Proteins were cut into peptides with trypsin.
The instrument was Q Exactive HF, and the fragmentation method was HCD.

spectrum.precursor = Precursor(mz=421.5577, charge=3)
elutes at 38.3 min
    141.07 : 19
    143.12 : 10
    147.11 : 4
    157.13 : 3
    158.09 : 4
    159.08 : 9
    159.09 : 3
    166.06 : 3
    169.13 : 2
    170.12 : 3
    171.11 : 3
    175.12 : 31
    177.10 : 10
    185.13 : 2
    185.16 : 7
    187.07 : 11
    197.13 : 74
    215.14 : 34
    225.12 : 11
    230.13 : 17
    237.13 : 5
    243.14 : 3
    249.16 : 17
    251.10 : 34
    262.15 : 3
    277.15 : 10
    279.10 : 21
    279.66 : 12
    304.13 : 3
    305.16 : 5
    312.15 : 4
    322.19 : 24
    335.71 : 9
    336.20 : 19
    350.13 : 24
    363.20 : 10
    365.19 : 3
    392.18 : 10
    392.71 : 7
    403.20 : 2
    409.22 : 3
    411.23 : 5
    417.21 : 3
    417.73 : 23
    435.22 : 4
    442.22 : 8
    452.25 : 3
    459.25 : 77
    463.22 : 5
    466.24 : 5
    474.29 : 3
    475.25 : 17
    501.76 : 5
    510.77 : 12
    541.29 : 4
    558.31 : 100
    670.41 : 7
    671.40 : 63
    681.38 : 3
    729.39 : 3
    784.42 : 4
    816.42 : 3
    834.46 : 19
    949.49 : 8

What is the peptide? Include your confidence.
ELADYLVHFR
Reliability: 99%
Close rivals: none in contention

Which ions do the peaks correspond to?
558.31: y4, 459.25: y3, 671.40: y5, 215.14: a2, 251.10: int. DY-28, 175.12: y1, 350.13: int. ADY, 322.19: y2, 417.73: y6^2+, 279.10: int. DY, 834.46: y6, 336.20: y5^2+, 475.25: y7^2+, 230.13: y3^2+, 249.16: int. YL-28, 510.77: y8^2+, 279.66: y4^2+, 187.07: int. AD, 225.12: b2-18, 392.18: int. DYL, 277.15: int. YL, 159.08: int. AD-28, 442.22: y3-17, 949.49: y7, 466.24: y7-18^2+, 305.16: y2-17, 501.76: y8-18^2+, 463.22: int. LADY, 237.13: int. VH, 158.09: y1-17, 541.29: y4-17, 157.13: int. LA-28, 243.14: b2, 409.22: y6-17^2+, 185.13: int. LA

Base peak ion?
The peak at m/z 558.31 is the ion y4, which here means the last 4 residues (VHFR), charge 1+.